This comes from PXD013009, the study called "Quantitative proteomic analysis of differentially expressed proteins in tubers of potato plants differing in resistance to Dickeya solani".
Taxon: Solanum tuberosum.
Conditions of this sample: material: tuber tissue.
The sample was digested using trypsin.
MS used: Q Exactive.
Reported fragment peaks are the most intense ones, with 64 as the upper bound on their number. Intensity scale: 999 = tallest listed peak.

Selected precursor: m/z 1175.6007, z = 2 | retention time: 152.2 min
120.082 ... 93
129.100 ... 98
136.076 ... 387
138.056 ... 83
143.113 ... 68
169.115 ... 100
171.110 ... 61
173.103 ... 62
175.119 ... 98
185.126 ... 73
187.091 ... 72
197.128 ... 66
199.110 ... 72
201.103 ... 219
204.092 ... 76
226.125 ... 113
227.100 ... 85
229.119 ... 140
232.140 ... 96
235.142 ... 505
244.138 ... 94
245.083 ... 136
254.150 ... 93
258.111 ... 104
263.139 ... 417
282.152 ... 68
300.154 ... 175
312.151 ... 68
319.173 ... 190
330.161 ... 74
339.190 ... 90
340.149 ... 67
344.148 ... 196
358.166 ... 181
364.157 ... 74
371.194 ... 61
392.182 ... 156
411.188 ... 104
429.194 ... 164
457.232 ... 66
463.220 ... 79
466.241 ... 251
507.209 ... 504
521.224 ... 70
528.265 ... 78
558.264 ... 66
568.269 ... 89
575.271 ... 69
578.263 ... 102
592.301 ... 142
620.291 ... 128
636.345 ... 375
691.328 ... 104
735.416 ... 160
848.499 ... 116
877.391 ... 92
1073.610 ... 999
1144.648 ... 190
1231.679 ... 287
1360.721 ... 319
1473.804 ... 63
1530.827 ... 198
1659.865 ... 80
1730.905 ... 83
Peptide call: YVEDIAEGIESAPGALVGLFSGR (confident)
Molecular formula: C105H164N26O35; Calculated mass: 2349.1852 Da; Mass error: +0.7 ppm; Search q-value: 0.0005
Annotated peaks: 1073.610 = y11 | 235.142 = a2 | 507.209 = b4 | 263.139 = b2 | 136.076 = imm Y | 636.345 = y6 | 1360.721 = y14 | 1231.679 = y13 | 466.241 = y4 | 1530.827 = y16 | 1144.648 = y12 | 319.173 = y3 | 300.154 = DIA internal | 735.416 = y7 | 392.182 = b3 | 592.301 = a5 | 229.119 = VE internal | 620.291 = b5 | 848.499 = y8 | 691.328 = b6 | 175.119 = y1 | 232.140 = y2 | 120.082 = imm F | 877.391 = b8 | 1730.905 = y18 | 1659.865 = y17 | 457.232 = VEDI internal | 1473.804 = y15 | 371.194 = IAEG internal